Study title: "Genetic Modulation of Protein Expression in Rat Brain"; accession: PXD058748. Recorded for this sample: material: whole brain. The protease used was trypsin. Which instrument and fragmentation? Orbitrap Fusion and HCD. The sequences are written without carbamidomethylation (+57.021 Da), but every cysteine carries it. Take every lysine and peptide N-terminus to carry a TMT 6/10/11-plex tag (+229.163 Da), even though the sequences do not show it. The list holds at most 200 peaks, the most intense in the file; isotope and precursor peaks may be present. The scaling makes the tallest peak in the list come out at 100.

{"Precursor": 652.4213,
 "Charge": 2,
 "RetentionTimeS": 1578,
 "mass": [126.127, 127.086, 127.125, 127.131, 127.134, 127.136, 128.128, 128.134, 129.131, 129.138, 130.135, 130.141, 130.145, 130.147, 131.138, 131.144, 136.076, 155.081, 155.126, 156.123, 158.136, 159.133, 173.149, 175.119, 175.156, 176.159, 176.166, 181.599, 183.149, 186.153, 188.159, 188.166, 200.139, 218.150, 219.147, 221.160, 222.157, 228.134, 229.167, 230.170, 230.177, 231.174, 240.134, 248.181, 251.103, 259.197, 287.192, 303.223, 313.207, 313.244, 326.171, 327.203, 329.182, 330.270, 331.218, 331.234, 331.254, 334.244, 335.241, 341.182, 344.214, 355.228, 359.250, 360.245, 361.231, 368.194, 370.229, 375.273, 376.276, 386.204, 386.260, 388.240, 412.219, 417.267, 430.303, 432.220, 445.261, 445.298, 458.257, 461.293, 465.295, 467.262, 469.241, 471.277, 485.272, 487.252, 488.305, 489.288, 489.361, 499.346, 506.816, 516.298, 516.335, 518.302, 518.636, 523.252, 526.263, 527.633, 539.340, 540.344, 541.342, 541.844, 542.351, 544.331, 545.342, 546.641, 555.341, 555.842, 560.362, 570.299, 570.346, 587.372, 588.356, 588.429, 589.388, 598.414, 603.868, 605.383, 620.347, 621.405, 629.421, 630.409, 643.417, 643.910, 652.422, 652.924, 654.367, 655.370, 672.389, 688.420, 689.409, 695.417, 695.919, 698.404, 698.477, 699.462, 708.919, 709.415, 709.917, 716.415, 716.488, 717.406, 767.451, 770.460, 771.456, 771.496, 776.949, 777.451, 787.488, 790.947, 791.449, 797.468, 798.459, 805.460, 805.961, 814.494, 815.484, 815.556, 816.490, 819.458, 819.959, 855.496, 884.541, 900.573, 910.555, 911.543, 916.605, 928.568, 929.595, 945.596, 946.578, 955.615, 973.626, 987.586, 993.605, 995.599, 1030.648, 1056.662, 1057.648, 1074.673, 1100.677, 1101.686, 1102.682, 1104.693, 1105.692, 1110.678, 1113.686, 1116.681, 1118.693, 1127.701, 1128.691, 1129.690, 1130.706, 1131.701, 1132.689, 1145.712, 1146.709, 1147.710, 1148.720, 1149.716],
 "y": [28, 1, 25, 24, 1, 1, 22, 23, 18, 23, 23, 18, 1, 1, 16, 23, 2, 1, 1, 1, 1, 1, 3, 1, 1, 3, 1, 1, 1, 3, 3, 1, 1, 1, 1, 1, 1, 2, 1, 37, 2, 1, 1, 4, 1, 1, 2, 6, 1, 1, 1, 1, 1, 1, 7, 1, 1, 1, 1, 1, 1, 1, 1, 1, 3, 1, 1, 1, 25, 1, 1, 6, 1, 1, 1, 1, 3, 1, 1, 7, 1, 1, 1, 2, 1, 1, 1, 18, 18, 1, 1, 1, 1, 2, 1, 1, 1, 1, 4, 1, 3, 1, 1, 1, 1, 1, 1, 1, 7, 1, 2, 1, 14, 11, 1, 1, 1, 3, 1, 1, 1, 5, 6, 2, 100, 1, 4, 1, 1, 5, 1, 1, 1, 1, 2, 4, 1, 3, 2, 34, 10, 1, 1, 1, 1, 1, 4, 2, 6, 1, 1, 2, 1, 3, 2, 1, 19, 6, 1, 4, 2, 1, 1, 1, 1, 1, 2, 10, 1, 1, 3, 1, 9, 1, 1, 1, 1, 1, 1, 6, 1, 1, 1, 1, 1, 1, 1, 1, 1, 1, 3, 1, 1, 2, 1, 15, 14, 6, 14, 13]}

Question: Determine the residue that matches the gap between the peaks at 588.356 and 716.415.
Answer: The interval measures 128.059 and matches glutamine (Q), residue mass 128.059.

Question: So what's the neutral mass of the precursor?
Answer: By the relation M = (m/z − 1.00728) × 2, M is 1302.828 Da.

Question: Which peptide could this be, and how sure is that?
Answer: TGTVQVLK
Assignment confidence: 99%

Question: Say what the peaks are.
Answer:
376.276	y1 +K
489.361	y2 +L
588.429	y3 +V
716.488	y4 +Q
815.556	y5 +V
916.605	y6 +T
973.626	y7 +G
331.218	b1 +T
388.240	b2 +G
489.288	b3 +T
588.356	b4 +V
716.415	b5 +Q
815.484	b6 +V
928.568	b7 +L
359.250	y1-NH3
698.477	y4-H2O
699.462	y4-NH3
955.615	y7-H2O
370.229	b2-H2O
471.277	b3-H2O
570.346	b4-H2O
698.404	b5-H2O
797.468	b6-H2O
798.459	b6-NH3
910.555	b7-H2O
911.543	b7-NH3
303.223	a1
360.245	a2
461.293	a3
560.362	a4
688.420	a5
787.488	a6
900.573	a7
643.417	prec-H2O^2
643.910	prec-NH3^2
652.422	prec^2
200.139	int VQ-CO
228.134	int VQ
327.203	int VQV
329.182	int TVQ
386.204	int GTVQ
230.170	intact tag
126.127	tag reporter
127.125	tag reporter
127.131	tag reporter
127.134	tag reporter
127.136	tag reporter
128.128	tag reporter
128.134	tag reporter
129.131	tag reporter
129.138	tag reporter
130.135	tag reporter
130.141	tag reporter
130.145	tag reporter
130.147	tag reporter
131.138	tag reporter
131.144	tag reporter
231.174	intact tag iso1
652.924	prec^2 iso1
816.490	b6 iso1

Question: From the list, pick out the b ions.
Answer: b1, b2, b3, b4, b5, b6 and b7.

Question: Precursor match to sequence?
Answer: The mass error is +0.3 ppm, as the calculated m/z is 652.4211.

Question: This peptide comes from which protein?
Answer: Microtubule-actin cross-linking factor 1 (Macf1, D3ZHV2), residues 4757 to 4764.